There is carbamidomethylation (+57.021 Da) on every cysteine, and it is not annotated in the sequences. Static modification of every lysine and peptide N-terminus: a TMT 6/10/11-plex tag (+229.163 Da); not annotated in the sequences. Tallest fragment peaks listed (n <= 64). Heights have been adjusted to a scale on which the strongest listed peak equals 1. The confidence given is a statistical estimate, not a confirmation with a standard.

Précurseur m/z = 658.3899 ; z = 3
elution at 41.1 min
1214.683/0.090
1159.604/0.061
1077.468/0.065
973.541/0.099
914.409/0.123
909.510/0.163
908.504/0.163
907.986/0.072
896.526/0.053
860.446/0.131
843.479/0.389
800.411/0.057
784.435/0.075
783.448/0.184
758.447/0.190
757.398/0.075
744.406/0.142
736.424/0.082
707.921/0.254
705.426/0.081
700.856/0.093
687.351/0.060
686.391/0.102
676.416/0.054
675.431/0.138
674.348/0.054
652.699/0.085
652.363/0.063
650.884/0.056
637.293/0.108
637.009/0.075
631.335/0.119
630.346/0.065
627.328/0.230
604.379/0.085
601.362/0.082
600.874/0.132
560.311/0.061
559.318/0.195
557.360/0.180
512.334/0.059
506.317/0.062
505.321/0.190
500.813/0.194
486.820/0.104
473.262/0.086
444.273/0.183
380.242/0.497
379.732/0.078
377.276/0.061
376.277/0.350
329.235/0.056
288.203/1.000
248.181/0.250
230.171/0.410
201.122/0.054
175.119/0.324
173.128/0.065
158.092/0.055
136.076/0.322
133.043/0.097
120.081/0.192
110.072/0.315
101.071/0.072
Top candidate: KGDQILSVN[Deamidated]GVDLR
How sure: 0.99
Alternatives: none
Modified residues: deamidation on N9; Elemental formula: C80[13C]8H151N21[15N]2O27; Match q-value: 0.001; From protein: Disks large homolog 4 (Dlg4, P31016); Protein positions: 355-368; Organism: Rattus norvegicus; Observed mass: 1972.148 Da; Order not shown by the fragments: K1-D3, V11-D12
Fragment matches: 101.071 -> imm Q; 158.092 -> y1-NH3; 173.128 -> int. LS-CO; 175.119 -> y1; 201.122 -> int. LS; 230.171 -> whole tag; 288.203 -> y2; 380.242 -> b3²⁺; 444.273 -> b4²⁺; 500.813 -> b5²⁺; 557.360 -> b6²⁺; 559.318 -> y5; 600.874 -> b7²⁺; 674.348 -> y6; 707.921 -> b9²⁺; 736.424 -> b10²⁺; 843.479 -> b12²⁺; 860.446 -> y8; 973.541 -> y9; 1214.683 -> y11

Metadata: The sample originates from Rattus norvegicus. Sample conditions: material: adenohypophysis; multiplexed conditions: negative control and GnRH (gonadorelin) treated. Proteins were subjected to digestion with trypsin. The mass spectrometer used was Q Exactive HF, with HCD as the fragmentation method.